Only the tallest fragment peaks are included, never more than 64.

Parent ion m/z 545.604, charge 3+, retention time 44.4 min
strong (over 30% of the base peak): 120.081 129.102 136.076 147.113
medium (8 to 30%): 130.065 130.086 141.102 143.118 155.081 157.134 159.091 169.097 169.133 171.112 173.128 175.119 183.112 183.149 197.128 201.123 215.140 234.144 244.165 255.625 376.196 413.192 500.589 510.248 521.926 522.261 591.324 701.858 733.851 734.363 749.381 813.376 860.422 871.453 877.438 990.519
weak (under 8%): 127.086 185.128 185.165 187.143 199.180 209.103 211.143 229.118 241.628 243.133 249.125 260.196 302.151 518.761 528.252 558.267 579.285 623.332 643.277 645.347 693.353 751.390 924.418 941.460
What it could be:
* APGFAHLQGLDFM(ox)SK, 90%
PTMs: oxidation on M13
Backbone bonds with an ion: 7 of 14
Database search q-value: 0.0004
Peak annotations: 120.081 (F immonium), 129.102 (y1-H2O), 130.086 (y1-NH3), 141.102 (a2), 147.113 (y1), 169.097 (b2), 234.144 (y2), 255.625 (y4-H2O^2+), 302.151 (PGF internal), 413.192 (GFAH internal), 510.248 (y4-H2O), 518.761 (y9-H2O^2+), 521.926 (y14^3+), 522.261 (y14^3+ iso1), 528.252 (y4), 623.332 (PGFAHL internal), 643.277 (y5), 701.858 (y13-CH4SO^2+), 733.851 (y13^2+), 749.381 (y7-CH4SO), 813.376 (y7), 877.438 (y8-CH4SO), 924.418 (y8-NH3), 990.519 (y9-CH4SO)

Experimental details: The material is from Arabidopsis thaliana. Peptides were generated by digestion with trypsin. Instrument: Orbitrap Exploris 480; fragmentation: HCD.